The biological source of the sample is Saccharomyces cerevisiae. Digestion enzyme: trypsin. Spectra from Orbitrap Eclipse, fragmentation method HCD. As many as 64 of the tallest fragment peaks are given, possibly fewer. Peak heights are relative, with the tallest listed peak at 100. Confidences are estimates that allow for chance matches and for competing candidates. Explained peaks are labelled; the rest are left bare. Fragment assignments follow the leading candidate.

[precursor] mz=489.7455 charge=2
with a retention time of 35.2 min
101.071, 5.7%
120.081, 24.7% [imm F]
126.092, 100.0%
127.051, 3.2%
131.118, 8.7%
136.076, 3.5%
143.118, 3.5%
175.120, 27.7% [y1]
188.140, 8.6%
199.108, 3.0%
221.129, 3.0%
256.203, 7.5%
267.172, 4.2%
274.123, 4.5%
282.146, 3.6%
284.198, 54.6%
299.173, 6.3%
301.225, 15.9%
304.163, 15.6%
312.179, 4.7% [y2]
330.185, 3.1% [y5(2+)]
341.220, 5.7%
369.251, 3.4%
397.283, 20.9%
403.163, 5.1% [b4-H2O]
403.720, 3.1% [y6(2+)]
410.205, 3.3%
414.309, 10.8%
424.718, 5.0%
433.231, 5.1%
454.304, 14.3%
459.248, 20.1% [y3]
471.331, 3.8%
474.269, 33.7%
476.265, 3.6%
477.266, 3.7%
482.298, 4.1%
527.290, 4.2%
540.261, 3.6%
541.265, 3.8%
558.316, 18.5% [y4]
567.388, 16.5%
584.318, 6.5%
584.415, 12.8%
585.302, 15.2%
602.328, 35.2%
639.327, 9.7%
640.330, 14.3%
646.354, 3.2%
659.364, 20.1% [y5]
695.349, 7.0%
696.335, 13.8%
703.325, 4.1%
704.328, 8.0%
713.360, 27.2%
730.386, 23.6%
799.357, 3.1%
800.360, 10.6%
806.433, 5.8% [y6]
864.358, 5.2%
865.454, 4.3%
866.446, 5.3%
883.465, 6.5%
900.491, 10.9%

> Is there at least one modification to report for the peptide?
Nope.

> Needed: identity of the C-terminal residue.
Arginine, R.

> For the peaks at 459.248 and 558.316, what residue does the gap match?
Subtraction gives 99.068, which matches the residue mass of valine (V) (99.068).

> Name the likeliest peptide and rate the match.
GDFTVFHR
Reliability: 99%

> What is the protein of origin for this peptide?
Pyruvate decarboxylase isozyme 2 (PDC5, P16467), residues 120 to 127; the same sequence is also encoded elsewhere (other genes: 3).

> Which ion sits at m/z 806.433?
The ion y6 accounts for m/z 806.433: the last 6 residues (FTVFHR), charge 1+.

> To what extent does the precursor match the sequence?
We calculate m/z 489.7432, so the error is +4.6 ppm.